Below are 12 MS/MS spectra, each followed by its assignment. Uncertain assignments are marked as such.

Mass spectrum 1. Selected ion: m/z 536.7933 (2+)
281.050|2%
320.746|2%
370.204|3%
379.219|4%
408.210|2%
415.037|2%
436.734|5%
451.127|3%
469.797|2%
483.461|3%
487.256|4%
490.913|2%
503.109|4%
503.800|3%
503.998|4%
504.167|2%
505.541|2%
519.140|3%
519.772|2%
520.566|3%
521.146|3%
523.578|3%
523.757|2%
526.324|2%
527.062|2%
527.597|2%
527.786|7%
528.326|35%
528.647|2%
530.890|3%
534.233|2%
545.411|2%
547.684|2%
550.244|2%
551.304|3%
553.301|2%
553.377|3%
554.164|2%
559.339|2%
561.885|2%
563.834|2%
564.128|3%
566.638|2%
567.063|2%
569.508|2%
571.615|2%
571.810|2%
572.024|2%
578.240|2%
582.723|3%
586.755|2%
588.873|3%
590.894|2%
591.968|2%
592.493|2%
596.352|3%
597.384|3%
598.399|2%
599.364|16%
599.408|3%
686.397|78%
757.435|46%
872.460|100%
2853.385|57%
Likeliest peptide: VTDASAPQKR
Match confidence: confident, 99%
Fragment annotation:
379.219,y7++
436.734,y8++
487.256,y9++
527.786,precursor-H2O++
528.326,y4
599.364,y5
686.397,y6
757.435,y7
872.460,y8

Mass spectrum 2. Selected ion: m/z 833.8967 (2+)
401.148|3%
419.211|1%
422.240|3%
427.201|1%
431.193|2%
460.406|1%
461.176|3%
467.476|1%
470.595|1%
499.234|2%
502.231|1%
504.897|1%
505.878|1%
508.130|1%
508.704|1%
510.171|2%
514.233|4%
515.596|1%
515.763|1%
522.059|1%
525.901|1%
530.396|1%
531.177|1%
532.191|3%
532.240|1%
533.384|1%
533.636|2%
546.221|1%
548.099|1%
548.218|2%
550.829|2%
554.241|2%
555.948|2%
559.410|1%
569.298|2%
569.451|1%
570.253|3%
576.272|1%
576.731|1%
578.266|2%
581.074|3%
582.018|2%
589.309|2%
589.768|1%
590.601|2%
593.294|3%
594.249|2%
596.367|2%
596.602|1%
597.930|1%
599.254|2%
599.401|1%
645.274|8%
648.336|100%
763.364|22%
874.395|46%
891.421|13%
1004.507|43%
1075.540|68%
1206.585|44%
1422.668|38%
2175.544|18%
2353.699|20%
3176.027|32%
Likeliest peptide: MLSEMAIQDPEGFAK
Match confidence: confident, 99%
Fragment annotation:
422.240,y4
431.193,int(PEGF)
502.231,int(PEGFA)
645.274,b6-H2O
648.336,y6
763.364,y7
874.395,y8-NH3
891.421,y8
1004.507,y9
1075.540,y10
1206.585,y11
1422.668,y13

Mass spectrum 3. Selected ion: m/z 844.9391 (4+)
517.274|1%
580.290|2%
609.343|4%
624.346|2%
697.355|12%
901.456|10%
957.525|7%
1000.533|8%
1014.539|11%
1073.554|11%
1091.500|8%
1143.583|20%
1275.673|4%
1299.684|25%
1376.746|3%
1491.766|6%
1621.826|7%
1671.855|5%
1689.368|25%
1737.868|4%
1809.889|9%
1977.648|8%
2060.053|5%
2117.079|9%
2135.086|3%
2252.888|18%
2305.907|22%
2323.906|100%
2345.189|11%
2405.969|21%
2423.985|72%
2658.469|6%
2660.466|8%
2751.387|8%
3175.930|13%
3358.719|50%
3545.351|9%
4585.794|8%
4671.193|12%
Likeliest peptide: EMVENDKNVYRPLVVGPHGVEIYEYLWK
Match confidence: tentative, 60%
Alternative assignments: other (tentative, 40%)
Fragment annotation:
609.343,y4
901.456,y6
1014.539,y7
1143.583,y8
1299.684,y10
1671.855,y14-H2O
2060.053,b18-H2O
2117.079,b19-H2O
2135.086,b19
2345.189,b21-H2O
2751.387,b24-NH3

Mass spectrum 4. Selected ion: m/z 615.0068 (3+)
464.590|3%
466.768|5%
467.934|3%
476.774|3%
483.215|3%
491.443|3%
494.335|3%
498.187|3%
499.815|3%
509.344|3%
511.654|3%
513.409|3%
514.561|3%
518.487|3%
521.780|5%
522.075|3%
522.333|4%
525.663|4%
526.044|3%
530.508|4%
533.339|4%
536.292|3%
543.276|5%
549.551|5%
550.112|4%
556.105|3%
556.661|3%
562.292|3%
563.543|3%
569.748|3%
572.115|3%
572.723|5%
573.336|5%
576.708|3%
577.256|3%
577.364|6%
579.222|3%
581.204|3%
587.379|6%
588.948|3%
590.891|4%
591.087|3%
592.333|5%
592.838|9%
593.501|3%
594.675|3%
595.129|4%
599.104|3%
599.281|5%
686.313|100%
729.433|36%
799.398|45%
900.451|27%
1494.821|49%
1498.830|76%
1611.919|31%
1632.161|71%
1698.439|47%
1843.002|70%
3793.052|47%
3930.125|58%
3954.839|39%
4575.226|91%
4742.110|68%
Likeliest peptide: GYKPVALLTTISEEHGK
Match confidence: fairly confident, 90%
Fragment annotation:
494.335,int(PVALL)
599.281,y5
686.313,y6
729.433,b7
799.398,y7
900.451,y8
1494.821,y14
1843.002,precursor

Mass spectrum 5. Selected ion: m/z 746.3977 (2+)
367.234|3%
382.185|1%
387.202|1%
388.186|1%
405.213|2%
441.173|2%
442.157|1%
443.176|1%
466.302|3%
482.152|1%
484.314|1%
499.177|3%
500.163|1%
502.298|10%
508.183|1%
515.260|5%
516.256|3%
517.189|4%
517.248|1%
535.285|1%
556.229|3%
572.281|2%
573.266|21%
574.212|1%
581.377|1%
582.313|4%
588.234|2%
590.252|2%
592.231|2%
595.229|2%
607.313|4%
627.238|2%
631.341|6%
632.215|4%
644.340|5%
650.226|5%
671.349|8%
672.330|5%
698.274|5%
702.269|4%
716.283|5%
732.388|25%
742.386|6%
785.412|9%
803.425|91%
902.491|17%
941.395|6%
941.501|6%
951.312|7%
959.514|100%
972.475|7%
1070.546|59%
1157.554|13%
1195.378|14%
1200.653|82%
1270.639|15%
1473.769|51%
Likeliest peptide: QYLQGVATEGQLGK
Match confidence: confident, 99%
Fragment annotation:
387.202,b3-H2O
388.186,b3-NH3
405.213,b3
502.298,y5
515.260,b4-H2O
535.285,y11-H2O++
572.281,b5-H2O
573.266,b5-NH3
631.341,y6
671.349,b6-H2O
672.330,b6-NH3
732.388,y7
742.386,b7-H2O
785.412,y8-H2O
803.425,y8
902.491,y9
941.501,y10-H2O
959.514,y10
972.475,b9-H2O
1070.546,y11-NH3
1157.554,b11-H2O
1200.653,y12
1270.639,b12-H2O

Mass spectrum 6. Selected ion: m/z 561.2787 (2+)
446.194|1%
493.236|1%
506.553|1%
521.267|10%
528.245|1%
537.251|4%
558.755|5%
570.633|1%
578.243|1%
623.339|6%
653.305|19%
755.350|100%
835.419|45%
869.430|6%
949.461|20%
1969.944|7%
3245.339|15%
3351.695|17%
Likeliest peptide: ATNPDSEFLK
Match confidence: fairly confident, 90%
Fragment annotation:
623.339,y5
835.419,y7
949.461,y8

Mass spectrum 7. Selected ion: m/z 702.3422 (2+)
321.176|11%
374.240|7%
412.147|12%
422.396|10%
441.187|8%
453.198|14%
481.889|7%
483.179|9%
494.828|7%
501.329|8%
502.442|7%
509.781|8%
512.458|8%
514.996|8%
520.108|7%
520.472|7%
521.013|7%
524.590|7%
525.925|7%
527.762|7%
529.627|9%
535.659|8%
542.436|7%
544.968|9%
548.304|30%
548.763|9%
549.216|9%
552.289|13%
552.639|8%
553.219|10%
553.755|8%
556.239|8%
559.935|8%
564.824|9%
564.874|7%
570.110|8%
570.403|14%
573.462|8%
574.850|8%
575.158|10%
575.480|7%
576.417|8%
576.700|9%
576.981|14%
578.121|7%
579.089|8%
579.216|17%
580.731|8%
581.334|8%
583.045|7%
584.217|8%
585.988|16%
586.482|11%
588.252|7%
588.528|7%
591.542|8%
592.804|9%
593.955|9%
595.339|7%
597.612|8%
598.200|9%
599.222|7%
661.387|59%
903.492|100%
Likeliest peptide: ENADANQLNISSK
Match confidence: fairly confident, 90%
Fragment annotation:
321.176,y3
412.147,b4-H2O
483.179,b5-H2O
548.304,y5
598.200,b6-NH3
661.387,y6
903.492,y8

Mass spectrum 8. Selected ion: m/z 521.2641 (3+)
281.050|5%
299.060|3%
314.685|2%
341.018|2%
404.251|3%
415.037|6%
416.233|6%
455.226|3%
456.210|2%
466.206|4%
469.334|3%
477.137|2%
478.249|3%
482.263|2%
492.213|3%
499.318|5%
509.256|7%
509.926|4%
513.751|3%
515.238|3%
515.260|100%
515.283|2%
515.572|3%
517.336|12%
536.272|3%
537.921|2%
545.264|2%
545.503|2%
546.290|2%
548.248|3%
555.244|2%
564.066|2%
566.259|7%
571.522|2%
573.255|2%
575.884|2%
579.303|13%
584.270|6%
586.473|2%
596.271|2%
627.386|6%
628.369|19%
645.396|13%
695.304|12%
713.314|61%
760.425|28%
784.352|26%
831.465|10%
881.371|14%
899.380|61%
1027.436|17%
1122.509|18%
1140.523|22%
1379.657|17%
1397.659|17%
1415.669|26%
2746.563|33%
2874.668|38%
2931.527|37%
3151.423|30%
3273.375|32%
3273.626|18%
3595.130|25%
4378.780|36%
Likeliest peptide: EGASKEEADQIKEK
Match confidence: fairly confident, 90%
Fragment annotation:
314.685,y5-NH3++
404.251,y3
416.233,y7++
455.226,b5-H2O
456.210,b5-NH3
478.249,y13+++
515.260,precursor-H2O+++
517.336,y4
536.272,y9-H2O++
584.270,b6-H2O
627.386,y5-H2O
628.369,y5-NH3
645.396,y5
713.314,b7-H2O
760.425,y6
784.352,b8-H2O
831.465,y7
899.380,b9-H2O
1027.436,b10-H2O
1140.523,b11-H2O
1397.659,b13-H2O
1415.669,b13

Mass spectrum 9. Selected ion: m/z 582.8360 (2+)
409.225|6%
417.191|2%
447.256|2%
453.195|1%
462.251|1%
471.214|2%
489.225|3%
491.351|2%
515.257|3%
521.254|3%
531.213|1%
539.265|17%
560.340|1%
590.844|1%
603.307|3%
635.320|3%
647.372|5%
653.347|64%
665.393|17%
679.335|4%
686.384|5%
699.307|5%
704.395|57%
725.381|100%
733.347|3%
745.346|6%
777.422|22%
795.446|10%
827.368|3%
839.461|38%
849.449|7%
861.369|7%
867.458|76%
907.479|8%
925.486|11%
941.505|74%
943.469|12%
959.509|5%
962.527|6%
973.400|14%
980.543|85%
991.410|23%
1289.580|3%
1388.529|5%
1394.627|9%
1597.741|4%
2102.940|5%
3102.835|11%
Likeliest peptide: AILYGSLAATGK
Match confidence: confident, 99%
Fragment annotation:
447.256,y5
560.340,y6
647.372,y7
686.384,y8-H2O
704.395,y8
849.449,y9-H2O
867.458,y9
962.527,y10-H2O
980.543,y10

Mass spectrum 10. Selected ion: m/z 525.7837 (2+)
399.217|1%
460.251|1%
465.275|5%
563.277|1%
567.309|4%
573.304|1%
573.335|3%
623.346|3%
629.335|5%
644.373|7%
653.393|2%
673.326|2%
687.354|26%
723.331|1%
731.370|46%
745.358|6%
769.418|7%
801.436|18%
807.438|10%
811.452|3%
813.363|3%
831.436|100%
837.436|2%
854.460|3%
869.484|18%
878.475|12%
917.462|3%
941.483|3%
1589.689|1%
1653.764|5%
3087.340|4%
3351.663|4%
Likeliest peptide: ATAYALGDIR
Match confidence: fairly confident, 90%
Fragment annotation:
460.251,y4
573.304,b6-H2O
573.335,y5
644.373,y6
745.358,b8-H2O
807.438,y7
878.475,y8

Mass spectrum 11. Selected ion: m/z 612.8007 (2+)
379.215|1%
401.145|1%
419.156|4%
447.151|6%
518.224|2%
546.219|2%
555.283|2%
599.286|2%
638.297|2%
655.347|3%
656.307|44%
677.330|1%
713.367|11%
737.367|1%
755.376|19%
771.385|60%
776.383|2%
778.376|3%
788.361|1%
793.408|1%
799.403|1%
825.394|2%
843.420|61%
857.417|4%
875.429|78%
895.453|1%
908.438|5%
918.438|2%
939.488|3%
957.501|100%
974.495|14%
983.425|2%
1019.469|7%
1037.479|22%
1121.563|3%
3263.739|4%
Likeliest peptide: SYVPTEVMGNK
Match confidence: confident, 99%
Fragment annotation:
677.330,y6
776.383,b7
778.376,y7
857.417,y8-H2O
875.429,y8
974.495,y9

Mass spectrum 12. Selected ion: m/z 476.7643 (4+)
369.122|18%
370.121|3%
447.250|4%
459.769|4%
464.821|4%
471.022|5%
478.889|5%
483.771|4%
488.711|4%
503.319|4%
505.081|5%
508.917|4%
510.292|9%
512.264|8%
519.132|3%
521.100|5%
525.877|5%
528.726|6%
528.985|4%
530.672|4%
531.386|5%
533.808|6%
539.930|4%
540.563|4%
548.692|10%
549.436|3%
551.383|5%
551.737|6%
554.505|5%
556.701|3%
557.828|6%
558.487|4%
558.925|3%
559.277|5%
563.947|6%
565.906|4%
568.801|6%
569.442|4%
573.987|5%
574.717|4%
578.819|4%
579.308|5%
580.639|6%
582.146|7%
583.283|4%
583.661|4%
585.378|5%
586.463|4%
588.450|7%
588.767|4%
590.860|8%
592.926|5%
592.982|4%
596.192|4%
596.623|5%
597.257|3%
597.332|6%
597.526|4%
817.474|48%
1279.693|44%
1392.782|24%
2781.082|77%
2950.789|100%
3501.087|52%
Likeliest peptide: GGFIHIPYTTSQVIDKK
Match confidence: fairly confident, 90%
Fragment annotation:
459.769,y8++
503.319,y4
510.292,y9++
512.264,b5
597.332,y15+++
817.474,y7
1279.693,y11
1392.782,y12

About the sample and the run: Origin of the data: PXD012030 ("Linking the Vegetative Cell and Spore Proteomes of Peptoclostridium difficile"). The sample was obtained from Clostridioides difficile 630. Recorded for this sample: strain: 630; method: 15N metabolic labelling; ZIC-HILIC fractionation; nanoLC FT-ICR MS/MS. Digestion enzyme: trypsin.